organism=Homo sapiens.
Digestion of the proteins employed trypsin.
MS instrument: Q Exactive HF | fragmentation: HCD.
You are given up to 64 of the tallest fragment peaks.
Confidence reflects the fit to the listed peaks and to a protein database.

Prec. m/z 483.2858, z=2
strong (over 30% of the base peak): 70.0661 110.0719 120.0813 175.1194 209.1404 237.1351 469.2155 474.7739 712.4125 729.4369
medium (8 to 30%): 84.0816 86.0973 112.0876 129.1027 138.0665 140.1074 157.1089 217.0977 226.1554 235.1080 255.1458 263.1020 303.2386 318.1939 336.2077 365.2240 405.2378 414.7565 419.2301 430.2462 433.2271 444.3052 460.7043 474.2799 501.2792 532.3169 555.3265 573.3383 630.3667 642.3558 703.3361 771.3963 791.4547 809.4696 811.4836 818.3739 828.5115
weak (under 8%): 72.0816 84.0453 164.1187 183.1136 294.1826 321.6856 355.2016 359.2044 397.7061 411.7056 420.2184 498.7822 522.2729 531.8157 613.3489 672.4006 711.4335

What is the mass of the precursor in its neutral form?
(m/z − 1.00728) × 2 = 964.557 Da.

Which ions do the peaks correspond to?
175.1194 [y1]; 444.3052 [y3]; 573.3383 [y4]; 630.3667 [y5]; 729.4369 [y6]; 365.2240 [y6++]; 828.5115 [y7]; 414.7565 [y7++]; 237.1351 [b2]; 336.2077 [b3]; 522.2729 [b5]; 791.4547 [b7]; 157.1089 [y1-H2O]; 613.3489 [y5-NH3]; 711.4335 [y6-H2O]; 712.4125 [y6-NH3]; 811.4836 [y7-NH3]; 318.1939 [b3-H2O]; 209.1404 [a2]; 474.2799 [p-H2O++]; 474.7739 [p-NH3++]; 72.0816 [immonium V]; 84.0453 [immonium E-H2O]; 86.0973 [immonium L/I]; 110.0719 [immonium H]; 112.0876 [immonium R-NH3]

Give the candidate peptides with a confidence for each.
HVVGEIRR - very strong

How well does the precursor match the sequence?
The calculated m/z is 483.2856, so the error is +0.4 ppm.

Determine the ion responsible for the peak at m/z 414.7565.
The ion observed at m/z 414.7565 is y7++. It represents the last 7 residues (VVGEIRR), charge 2+.

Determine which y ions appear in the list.
y1, y3, y4, y5, y6 and y7.

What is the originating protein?
Galactokinase (GALK1, P51570), residues 280 to 287.